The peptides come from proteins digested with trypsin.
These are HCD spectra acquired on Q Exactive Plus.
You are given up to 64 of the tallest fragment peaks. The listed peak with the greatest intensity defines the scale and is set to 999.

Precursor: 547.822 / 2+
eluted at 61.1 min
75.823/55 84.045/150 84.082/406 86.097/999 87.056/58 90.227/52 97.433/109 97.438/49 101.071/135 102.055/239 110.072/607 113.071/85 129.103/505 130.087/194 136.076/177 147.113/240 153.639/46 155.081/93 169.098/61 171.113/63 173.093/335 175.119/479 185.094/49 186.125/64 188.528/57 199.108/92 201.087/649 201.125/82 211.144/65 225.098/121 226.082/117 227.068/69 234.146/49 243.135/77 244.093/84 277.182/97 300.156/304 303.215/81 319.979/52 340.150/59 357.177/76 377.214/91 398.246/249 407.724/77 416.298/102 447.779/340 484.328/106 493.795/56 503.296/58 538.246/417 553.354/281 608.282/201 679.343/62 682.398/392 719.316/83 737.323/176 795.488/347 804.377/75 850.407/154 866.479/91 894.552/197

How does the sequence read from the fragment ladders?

The precursor ion at m/z 547.822 carries charge 2+, so its neutral mass is 1093.629 Da.

y series, read from the C-terminus, starting from water plus a proton (19.018):
y1 175.119: +156.101 = R
y2 303.215: +128.096 = K
y3 416.298: +113.083 = L/I
y4 553.354: +137.056 = H
y5 682.398: +129.044 = E
y6 795.488: +113.090 = L/I
y7 894.552: +99.064 = V
Remaining mass between the last y ion and MH+: 200.08 = possibly A + E

b series (read from the N-terminus; start 1.007, a proton):
b2 201.087: +200.080 = possibly A + E, or C + P
b3 300.156: +99.069 = V
b ion 679.343: +379.187 = residues left unassigned
Mass difference, last b ion to MH+ minus H2O: 397.28 = residues left unassigned

Partial sequence: <200.080>VLEHLKR. L is written for L/I.

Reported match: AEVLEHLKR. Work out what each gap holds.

- AE: calculated 200.080, observed 200.080
The whole peptide comes to 1093.624 Da, against 1093.629 measured.

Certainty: 0.99
Peak assignments: 84.05 -> immonium E-H2O, 84.08 -> immonium K-NH3, 86.10 -> immonium L/I, 102.06 -> immonium E, 110.07 -> immonium H, 173.09 -> a2+, 175.12 -> y1+, 201.09 -> b2+, 243.14 -> int(LE), 277.18 -> y4++, 300.16 -> b3+, 303.22 -> y2+, 398.25 -> y6++, 416.30 -> y3+, 447.78 -> y7++, 503.30 -> y8-H2O++, 553.35 -> y4+, 679.34 -> b6+, 682.40 -> y5+, 795.49 -> y6+, 894.55 -> y7+